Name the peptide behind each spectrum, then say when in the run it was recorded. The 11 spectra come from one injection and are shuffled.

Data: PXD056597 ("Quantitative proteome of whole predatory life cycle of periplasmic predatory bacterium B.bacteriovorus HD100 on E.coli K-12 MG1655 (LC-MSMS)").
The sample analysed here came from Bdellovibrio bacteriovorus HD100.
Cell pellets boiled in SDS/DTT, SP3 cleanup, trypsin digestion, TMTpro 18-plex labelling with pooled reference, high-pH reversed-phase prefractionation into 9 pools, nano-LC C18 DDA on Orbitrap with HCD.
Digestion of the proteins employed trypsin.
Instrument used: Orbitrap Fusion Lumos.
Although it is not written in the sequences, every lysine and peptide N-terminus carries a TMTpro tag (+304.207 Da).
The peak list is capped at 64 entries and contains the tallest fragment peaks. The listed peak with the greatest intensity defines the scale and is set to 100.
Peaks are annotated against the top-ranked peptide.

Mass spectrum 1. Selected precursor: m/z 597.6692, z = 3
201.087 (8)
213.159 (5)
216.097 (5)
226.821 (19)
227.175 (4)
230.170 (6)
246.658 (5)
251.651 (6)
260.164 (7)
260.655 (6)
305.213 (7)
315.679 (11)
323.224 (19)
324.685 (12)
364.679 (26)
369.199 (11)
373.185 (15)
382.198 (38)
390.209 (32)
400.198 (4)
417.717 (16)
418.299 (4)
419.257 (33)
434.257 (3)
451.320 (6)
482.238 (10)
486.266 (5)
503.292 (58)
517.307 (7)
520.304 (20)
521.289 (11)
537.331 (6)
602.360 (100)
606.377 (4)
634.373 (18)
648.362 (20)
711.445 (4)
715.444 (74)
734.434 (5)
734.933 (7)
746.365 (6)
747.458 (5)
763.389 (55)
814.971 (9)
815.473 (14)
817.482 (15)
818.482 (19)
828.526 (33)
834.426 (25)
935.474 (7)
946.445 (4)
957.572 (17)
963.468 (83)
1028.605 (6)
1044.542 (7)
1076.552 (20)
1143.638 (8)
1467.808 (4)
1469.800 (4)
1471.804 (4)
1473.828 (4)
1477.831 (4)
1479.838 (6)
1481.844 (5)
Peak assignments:
y5+ 602.360
b6+ 963.468
y6+ 715.444
y4+ 503.292
b4+ 763.389
b1+ 419.257
y7+ 828.526
y3+ 390.209
b5+ 834.426
b3+ 648.362
b7+ 1076.552
b2+ 520.304
y8+ 957.572
y3-NH3+ 373.185
y10+ 1143.638
int AE 201.087
intact tag 305.213
a6+ 935.474
b4-NH3+ 746.365
y9+ 1028.605
y4-NH3+ 486.266
int SQ 216.097
int IV 213.159
b6-NH3+ 946.445
b11-NH3+ 1471.804
int LI 227.175
Proposed sequence: NTQDAELIVISQR (0.99)
Retention time: 63.6 min

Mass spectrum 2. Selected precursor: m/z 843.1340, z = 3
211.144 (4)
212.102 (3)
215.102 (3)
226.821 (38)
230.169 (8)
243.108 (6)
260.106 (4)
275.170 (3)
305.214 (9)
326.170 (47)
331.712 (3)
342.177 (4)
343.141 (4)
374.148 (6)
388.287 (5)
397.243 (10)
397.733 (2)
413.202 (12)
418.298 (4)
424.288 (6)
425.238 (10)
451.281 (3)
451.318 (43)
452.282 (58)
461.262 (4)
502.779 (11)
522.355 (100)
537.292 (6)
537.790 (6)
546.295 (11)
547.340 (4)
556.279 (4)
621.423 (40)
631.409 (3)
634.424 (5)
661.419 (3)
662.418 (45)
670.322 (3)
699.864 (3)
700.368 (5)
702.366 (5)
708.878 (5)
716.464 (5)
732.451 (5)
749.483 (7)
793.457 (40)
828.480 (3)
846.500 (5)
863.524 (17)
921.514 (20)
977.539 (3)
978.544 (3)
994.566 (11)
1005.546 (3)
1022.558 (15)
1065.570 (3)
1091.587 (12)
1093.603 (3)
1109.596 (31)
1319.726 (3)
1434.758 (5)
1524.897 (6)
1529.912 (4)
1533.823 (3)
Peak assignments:
y2+ 522.355
b1+ 452.282
int PLD 326.170
b3+ 662.418
y1+ 451.318
y3+ 621.423
b4+ 793.457
b7+ 1109.596
b5+ 921.514
y5+ 863.524
b6+ 1022.558
b7-H2O+ 1091.587
int SPLD 413.202
y6+ 994.566
int PLDV 425.238
intact tag 305.214
y4+ 749.483
a1+ 424.288
int NQ 243.108
int MNQ 374.148
a3+ 634.424
y4-NH3+ 732.451
b10+ 1434.758
y5-NH3+ 846.500
int NQV 342.177
int MQ 260.106
int PL 211.144
int PLDVM 556.279
b11+ 1533.823
y6-NH3+ 13C 978.544
int PLDVMN 670.322
int DV 215.102
b6-NH3+ 1005.546
y6-NH3+ 977.539
b9+ 1319.726
Proposed sequence: FPLMQTSPLDVMNQVAK (0.99)
Retention time: 90.4 min

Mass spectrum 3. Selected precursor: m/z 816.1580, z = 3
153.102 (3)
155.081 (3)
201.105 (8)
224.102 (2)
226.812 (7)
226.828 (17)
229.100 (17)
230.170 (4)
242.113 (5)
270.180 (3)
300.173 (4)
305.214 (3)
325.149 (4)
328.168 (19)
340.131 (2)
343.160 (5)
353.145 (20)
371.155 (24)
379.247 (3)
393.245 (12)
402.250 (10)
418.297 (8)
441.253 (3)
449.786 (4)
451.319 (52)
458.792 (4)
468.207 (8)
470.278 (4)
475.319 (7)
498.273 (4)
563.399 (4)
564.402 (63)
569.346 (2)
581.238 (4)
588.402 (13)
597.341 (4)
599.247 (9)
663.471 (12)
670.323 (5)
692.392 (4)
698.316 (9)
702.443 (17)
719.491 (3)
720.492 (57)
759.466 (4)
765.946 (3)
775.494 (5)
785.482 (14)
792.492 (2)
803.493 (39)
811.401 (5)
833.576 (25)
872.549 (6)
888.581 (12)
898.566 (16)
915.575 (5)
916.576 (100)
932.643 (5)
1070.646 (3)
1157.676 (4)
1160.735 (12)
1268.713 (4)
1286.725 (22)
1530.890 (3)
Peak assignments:
b6+ 916.576
y2+ 564.402
y4+ 720.492
y1+ 451.319
b5+ 803.493
y5+ 833.576
int PGSE 371.155
b10+ 1286.725
int PMV 328.168
int PM 229.100
b4+ 702.443
b6-H2O+ 898.566
b5-H2O+ 785.482
b3+ 588.402
y3+ 663.471
a6+ 888.581
y8+ 1160.735
int PGSEPM 599.247
b1+ 418.297
int PGSEP 468.207
int PM-CO 201.105
b2+ 475.319
a5+ 775.494
y6+ 932.643
int PGS 242.113
b9+ 1157.676
int PMVLG 498.273
int PMVLGV 597.341
b10-H2O+ 1268.713
int VLG 270.180
int PMVL 441.253
intact tag 305.214
int PG 155.081
y12++ 765.946
y12+ 1530.890
b8+ 1070.646
int PGS-H2O 224.102
Proposed sequence: LGLNTLPGSEPMVLGVLK (0.99)
Retention time: 90.4 min

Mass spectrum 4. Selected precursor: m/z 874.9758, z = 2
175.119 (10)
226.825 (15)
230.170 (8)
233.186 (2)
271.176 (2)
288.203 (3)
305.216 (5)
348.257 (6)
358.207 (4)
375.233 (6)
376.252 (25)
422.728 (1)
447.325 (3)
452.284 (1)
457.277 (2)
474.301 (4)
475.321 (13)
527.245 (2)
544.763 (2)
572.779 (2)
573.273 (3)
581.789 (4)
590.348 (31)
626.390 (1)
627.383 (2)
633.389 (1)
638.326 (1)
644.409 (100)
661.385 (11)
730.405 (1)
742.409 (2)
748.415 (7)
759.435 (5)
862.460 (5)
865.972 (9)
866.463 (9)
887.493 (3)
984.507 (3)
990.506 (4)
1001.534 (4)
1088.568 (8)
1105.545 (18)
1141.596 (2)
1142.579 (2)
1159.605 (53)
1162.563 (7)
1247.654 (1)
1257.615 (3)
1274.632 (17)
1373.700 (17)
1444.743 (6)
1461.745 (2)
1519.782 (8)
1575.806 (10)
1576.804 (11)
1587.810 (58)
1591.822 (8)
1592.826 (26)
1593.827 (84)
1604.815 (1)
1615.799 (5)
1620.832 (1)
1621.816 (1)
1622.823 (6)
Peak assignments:
y6+ 644.409
y11+ 1159.605
b3+ 590.348
b1+ 376.252
b8+ 1105.545
y12+ 1274.632
y13+ 1373.700
b2+ 475.321
b4+ 661.385
y1+ 175.119
parent-NH3++ 866.463
parent-H2O++ 865.972
y10+ 1088.568
b9+ 1162.563
b5+ 748.415
y3+ 375.233
a1+ 348.257
intact tag 305.216
y7+ 759.435
b6+ 862.460
y3-NH3+ 358.207
y9+ 1001.534
y4+ 474.301
y8+ 887.493
a2+ 447.325
y9-NH3+ 984.507
y2+ 288.203
y2-NH3+ 271.176
y11-NH3+ 1142.579
y6-NH3+ 627.383
y7-NH3+ 742.409
y4-NH3+ 457.277
b12+ 1461.745
y11-H2O+ 1141.596
b5-H2O+ 730.405
a4+ 633.389
Proposed sequence: AVDASNQDGIVSLR (0.99)
Retention time: 57.6 min

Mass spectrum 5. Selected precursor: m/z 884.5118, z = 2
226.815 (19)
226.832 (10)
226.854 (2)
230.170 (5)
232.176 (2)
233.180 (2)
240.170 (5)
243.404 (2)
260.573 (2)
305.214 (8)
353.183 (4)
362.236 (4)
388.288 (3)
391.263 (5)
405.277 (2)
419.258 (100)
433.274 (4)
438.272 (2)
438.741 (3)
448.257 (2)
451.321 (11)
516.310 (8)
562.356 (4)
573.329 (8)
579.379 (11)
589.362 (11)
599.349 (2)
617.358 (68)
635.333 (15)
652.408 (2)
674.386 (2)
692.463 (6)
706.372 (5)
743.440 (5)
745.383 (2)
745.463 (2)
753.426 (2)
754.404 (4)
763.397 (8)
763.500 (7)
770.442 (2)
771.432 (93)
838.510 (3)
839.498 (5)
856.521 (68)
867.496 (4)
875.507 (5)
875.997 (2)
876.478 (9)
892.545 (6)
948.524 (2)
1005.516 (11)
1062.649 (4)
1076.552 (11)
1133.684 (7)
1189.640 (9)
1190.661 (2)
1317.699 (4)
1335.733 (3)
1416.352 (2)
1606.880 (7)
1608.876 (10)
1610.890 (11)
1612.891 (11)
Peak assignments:
b4+ 635.333
b8+ 1005.516
y2+ 579.379
y1+ 451.321
b9+ 1076.552
b7+ 876.478
b10+ 1189.640
intact tag 305.214
b6+ 763.397
y4+ 763.500
y8+ 1133.684
y5+ 892.545
y3+ 692.463
b5+ 706.372
parent-H2O++ 875.507
y7+ 1062.649
b11+ 1317.699
y2-NH3+ 562.356
b2+ 433.274
b1+ 362.236
y10+ 1335.733
parent-NH3++ 875.997
b6-H2O+ 745.383
a2+ 405.277
Proposed sequence: GASDAGIEAIQK (0.99)
Retention time: 56.4 min

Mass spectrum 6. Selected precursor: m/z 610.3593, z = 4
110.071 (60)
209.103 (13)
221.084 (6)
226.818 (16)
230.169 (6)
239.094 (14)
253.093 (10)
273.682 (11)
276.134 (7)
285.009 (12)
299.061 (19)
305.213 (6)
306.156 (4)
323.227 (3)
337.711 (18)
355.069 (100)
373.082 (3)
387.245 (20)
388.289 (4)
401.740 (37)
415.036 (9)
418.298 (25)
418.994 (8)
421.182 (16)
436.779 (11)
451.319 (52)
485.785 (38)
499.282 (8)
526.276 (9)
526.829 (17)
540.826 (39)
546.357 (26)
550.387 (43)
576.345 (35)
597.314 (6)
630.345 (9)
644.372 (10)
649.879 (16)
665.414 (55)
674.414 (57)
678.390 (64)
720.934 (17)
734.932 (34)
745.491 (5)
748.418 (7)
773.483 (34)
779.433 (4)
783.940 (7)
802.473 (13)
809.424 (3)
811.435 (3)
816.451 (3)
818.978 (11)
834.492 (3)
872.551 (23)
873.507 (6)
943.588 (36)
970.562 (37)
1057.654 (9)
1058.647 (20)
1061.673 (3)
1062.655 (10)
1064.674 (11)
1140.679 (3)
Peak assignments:
b10++ 678.390
Imm-H 110.071
b3+ 674.414
y3+ 665.414
y1+ 451.319
y2+ 550.387
b7++ 540.826
y6++ 485.785
y4++ 401.740
y6+ 970.562
b6+ 943.588
b8++ 576.345
b4+ 773.483
b11++ 734.932
b2+ 546.357
b1+ 418.298
b5+ 872.551
int PAHD 421.182
b9++ 649.879
int AH 209.103
y4+ 802.473
b13++ 818.978
y9++ 644.372
int HD 253.093
b15+++ 630.345
y11+++ 499.282
y12++ 783.940
y11++ 748.418
int AFG 276.134
intact tag 305.213
y5+ 873.507
a4+ 745.491
int PAH 306.156
Proposed sequence: IQQVVAHAFGIPAHDVK (0.99)
Retention time: 80.5 min

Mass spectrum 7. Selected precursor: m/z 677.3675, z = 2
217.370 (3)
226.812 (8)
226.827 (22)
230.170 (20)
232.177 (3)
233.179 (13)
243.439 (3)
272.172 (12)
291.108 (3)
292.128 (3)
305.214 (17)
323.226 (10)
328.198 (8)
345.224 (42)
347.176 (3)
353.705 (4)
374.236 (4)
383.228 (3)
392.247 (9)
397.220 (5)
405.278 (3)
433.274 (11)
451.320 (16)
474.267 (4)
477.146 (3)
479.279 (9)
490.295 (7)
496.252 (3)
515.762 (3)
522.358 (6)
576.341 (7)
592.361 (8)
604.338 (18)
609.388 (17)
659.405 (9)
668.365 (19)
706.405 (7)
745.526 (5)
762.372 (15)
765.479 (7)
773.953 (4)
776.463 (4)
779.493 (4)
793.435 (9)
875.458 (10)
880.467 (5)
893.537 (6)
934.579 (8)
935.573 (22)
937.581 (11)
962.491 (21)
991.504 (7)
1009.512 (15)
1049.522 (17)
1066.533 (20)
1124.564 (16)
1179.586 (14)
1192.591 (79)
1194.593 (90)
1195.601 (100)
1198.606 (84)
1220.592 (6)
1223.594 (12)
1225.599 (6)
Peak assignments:
y3+ 345.224
y10+ 962.491
b9+ 1066.533
parent-H2O++ 668.365
intact tag 305.214
b8+ 1009.512
y8+ 762.372
y9+ 875.458
b6+ 793.435
b2+ 479.279
b1+ 392.247
y3-NH3+ 328.198
b3+ 592.361
b8-H2O+ 991.504
b5+ 706.405
b7+ 880.467
y4+ 474.267
Proposed sequence: SSLGGSSEGIR (0.99)
Retention time: 39.7 min

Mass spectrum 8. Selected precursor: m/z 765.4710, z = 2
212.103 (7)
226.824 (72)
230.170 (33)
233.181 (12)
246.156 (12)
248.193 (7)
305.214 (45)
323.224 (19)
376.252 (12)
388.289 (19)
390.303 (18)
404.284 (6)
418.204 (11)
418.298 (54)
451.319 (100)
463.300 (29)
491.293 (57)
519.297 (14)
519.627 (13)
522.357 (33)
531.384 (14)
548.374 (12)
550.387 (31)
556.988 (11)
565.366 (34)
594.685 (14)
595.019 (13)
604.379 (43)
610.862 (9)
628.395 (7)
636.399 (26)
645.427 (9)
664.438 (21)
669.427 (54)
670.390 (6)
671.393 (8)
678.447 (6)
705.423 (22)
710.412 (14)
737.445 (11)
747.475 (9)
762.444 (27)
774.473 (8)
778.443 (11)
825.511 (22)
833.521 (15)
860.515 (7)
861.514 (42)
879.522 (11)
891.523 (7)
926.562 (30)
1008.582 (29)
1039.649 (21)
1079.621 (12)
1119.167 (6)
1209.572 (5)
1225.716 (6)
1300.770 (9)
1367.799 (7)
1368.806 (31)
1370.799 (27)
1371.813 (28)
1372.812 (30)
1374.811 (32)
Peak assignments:
y1+ 451.319
b1+ 491.293
y3+ 669.427
intact tag 305.214
b2+ 604.379
b5+ 861.514
y2+ 522.357
y6+ 926.562
a1+ 463.300
b6+ 1008.582
b4+ 762.444
y5+ 825.511
b3+ 705.423
y7+ 1039.649
a5+ 833.521
b7+ 1079.621
Proposed sequence: WLTGVFAK (0.99)
Retention time: 86.6 min

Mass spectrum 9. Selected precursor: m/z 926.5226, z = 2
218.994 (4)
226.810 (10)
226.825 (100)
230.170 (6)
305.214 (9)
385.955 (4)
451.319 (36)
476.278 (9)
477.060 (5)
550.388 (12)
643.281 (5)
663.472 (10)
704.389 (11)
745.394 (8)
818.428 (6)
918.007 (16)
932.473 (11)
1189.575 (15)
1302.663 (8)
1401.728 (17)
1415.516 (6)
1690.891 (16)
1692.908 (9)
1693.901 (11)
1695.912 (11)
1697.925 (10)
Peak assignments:
y1+ 451.319
b10+ 1401.728
parent-NH3++ 918.007
b8+ 1189.575
y2+ 550.388
b6+ 932.473
b4+ 704.389
y3+ 663.472
b2+ 476.278
intact tag 305.214
b9+ 1302.663
b5+ 818.428
Proposed sequence: GNLDNNQELVK (0.99)
Retention time: 54.0 min

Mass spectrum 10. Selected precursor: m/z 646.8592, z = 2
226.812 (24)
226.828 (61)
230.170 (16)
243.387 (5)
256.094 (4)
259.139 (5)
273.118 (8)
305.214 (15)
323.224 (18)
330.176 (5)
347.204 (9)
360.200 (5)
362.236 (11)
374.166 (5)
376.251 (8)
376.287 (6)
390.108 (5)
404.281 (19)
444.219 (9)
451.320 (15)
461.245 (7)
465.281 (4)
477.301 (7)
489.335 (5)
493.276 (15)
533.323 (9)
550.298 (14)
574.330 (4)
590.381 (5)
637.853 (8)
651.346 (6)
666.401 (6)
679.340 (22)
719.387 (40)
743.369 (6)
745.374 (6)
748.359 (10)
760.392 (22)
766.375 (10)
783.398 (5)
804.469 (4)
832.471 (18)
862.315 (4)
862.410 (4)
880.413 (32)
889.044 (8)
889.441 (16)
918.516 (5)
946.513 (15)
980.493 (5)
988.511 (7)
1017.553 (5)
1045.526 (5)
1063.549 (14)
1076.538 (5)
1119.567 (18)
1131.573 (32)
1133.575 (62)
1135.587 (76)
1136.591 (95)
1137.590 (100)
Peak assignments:
b4+ 719.387
y7+ 760.392
b1+ 404.281
b5+ 832.471
y8+ 889.441
b6+ 946.513
intact tag 305.214
y4-NH3+ 444.219
b2+ 533.323
y3+ 347.204
parent-H2O++ 637.853
y4+ 461.245
y7-NH3+ 743.369
a1+ 376.287
b7+ 1017.553
y2-NH3+ 259.139
y3-NH3+ 330.176
a6+ 918.516
y5+ 574.330
Proposed sequence: VEDALNATR (0.99)
Retention time: 51.8 min

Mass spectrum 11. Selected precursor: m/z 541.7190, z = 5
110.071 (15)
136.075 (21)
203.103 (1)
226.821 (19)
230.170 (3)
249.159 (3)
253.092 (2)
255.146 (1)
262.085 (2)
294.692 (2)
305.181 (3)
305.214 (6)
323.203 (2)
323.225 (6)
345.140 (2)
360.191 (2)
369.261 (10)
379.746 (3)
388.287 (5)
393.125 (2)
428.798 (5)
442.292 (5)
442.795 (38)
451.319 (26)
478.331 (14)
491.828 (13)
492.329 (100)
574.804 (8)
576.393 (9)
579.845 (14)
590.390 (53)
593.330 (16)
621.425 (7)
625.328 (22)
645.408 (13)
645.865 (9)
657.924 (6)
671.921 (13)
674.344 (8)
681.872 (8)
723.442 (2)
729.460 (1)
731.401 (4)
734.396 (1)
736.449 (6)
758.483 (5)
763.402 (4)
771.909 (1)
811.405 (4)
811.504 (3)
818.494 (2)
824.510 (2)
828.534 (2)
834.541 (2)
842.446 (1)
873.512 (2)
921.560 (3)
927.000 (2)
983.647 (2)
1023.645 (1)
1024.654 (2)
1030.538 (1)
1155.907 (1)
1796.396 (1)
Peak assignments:
b3++ 492.329
b5++ 590.390
b2++ 442.795
y1+ 451.319
y8++ 625.328
Imm-Y 136.075
y8-CH4SO++ 593.330
Imm-H 110.071
b6++ 671.921
b1++ 369.261
y9++ 681.872
y7++ 574.804
intact tag 305.214
y4+ 758.483
y10-CH4SO++ 731.401
y10++ 763.402
y4++ 379.746
b3+ 983.647
int NM[Oxidation] 262.085
y2++ 294.692
y3++ 323.203
int PVY 360.191
int TEN 345.140
Proposed sequence: KFVPVYITENM[Oxidation]IGHK (0.99)
Retention time: 71.6 min